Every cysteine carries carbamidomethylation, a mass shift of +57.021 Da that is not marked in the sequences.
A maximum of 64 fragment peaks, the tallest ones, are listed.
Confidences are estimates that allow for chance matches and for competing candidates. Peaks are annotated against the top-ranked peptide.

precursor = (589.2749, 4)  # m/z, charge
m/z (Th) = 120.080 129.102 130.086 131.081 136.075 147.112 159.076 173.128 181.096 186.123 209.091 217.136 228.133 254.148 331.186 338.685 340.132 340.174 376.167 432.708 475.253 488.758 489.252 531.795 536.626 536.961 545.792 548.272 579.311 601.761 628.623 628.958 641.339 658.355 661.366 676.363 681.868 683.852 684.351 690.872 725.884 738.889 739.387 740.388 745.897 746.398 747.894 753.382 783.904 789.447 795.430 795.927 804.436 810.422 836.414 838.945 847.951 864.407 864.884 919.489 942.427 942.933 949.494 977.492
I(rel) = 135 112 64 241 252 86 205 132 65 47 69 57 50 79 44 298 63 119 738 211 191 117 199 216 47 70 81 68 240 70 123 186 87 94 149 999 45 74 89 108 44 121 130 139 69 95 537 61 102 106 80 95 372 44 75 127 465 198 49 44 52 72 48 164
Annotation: no ion series assigned
Likeliest peptide: no confident match

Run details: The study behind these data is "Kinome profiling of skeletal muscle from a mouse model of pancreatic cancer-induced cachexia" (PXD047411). The sample is from Mus musculus. The sample: strain: C57BL/6J; material: quadriceps muscle; extract: multiplexed kinase inhibitor bead enrichment. The proteins had been digested by trypsin. Data were collected with HCD fragmentation on Q Exactive HF.